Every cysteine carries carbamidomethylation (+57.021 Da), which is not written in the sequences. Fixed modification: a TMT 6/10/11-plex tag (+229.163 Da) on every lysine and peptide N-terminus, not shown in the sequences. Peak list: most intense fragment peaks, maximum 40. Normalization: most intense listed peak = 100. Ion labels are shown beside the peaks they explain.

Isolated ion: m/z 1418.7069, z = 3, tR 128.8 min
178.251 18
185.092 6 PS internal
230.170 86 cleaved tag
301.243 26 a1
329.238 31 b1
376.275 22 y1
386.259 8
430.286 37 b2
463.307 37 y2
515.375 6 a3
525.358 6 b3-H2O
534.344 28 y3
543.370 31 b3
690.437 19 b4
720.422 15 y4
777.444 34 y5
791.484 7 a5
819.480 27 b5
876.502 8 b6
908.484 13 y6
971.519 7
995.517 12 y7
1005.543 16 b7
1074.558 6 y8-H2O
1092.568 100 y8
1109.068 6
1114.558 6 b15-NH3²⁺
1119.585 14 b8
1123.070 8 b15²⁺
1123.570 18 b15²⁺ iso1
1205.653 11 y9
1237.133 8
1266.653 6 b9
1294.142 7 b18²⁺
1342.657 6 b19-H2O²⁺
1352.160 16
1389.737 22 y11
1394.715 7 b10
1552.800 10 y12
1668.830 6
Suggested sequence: VTLFEGENFQGCKFELNDDYPSLPSMGWASK, probability 0.99
Mods: only the fixed ones
Chemical formula: C184[13C]12H292N41[15N]3O57S2
Monoisotopic mass: 4253.1058 Da
Precursor error: -1.6 ppm
Backbone bonds with an ion: 23 of 30
From protein: Beta-crystallin A2 (CRYBA2, P26444)
Protein's organism: Bos taurus
Measured neutral mass: 4253.099 Da
Stretches of unproven order: G11-E15, L16-D18, P21-S22

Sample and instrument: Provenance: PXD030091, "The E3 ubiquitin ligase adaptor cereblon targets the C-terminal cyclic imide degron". Species in the dataset: Homo sapiens and Bos taurus. Sample conditions: material: eye lens; extract: tryptic peptides, high-pH reversed-phase fraction; fraction: 4. Protease used: trypsin. Instrument = Orbitrap Fusion Lumos; fragmentation = HCD.